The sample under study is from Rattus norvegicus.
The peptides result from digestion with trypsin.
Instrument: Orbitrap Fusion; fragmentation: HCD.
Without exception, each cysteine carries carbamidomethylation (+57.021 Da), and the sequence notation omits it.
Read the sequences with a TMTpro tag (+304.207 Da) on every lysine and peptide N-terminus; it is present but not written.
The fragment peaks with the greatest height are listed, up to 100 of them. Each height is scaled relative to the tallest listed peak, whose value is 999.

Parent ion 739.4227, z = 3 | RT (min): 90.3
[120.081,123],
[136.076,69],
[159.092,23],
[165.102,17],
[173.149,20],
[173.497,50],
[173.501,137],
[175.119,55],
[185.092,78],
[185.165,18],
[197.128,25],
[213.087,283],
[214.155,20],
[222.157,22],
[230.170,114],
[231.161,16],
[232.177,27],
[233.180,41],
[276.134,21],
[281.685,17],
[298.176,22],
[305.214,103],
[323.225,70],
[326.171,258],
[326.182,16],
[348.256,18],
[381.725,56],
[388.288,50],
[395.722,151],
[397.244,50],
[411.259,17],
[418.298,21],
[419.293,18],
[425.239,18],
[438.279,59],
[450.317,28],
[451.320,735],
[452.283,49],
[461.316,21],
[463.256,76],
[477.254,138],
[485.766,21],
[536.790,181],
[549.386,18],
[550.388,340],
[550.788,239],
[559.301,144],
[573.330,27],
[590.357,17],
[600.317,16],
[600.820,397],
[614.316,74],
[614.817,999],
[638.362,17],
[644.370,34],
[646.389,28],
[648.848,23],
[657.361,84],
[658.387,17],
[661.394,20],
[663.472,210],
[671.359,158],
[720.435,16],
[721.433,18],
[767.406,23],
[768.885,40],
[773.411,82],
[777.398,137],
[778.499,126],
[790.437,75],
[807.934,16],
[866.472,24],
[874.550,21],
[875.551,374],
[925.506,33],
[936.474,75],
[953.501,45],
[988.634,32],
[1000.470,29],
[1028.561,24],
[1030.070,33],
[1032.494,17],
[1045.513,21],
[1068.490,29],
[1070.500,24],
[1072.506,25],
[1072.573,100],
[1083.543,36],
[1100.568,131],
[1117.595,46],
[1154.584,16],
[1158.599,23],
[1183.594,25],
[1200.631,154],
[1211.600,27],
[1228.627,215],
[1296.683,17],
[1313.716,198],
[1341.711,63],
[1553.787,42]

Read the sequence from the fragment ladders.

The 3+ precursor ion, m/z 739.4227, has neutral mass 2215.246 Da.

From the C-terminus, the y series, with water plus one proton (19.018) as its origin:
y1 451.320: +432.302 = K(+304.21)
y2 550.388: +99.068 = V
y3 663.472: +113.084 = L/I
y4 778.499: +115.027 = D
y5 875.551: +97.052 = P
y6 988.634: +113.083 = L/I
Between the last y ion and the whole peptide (MH+): 1227.62 = an open gap

We read the b series from the N-terminus, starting from a proton (1.007):
b1 461.316: +460.309 = R with the terminal +304.21
b2 590.357: +129.041 = E
b3 661.394: +71.037 = A
b4 790.437: +129.043 = E
b5 953.501: +163.064 = Y
b6 1100.568: +147.067 = F
b7 1228.627: +128.059 = Q
b8 1341.711: +113.084 = L/I
b10 1553.787: +212.076 = possibly D + P (order not shown)
Difference between MH+ less water and the last b ion: 644.46 = an open gap

So the match is REAEYFQLPDLVK, and its mass works out to 2215.250 Da. Note that the steps do not separate L from I.

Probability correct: 99%
Peaks accounted for:
120.081 → imm. F
136.076 → imm. Y
185.092 → internal PD-CO
213.087 → internal PD
231.161 → b1(2+)
276.134 → internal FQ
305.214 → cleaved tag
326.171 → internal LPD
395.722 → b4(2+)
425.239 → internal PDLV
438.279 → y5(2+)
451.320 → y1
461.316 → b1
477.254 → b5(2+)
550.388 → y2
550.788 → b6(2+)
573.330 → b2-NH3
590.357 → b2
614.817 → b7(2+)
644.370 → b3-NH3
661.394 → b3
663.472 → y3
671.359 → b8(2+)
768.885 → b10-NH3(2+)
773.411 → b4-NH3
777.398 → b10(2+)
778.499 → y4
790.437 → b4
875.551 → y5
925.506 → a5
936.474 → b5-NH3
953.501 → b5
988.634 → y6
1072.573 → a6
1083.543 → b6-NH3
1100.568 → b6
1200.631 → a7
1211.600 → b7-NH3
1228.627 → b7
1313.716 → a8
1341.711 → b8
1553.787 → b10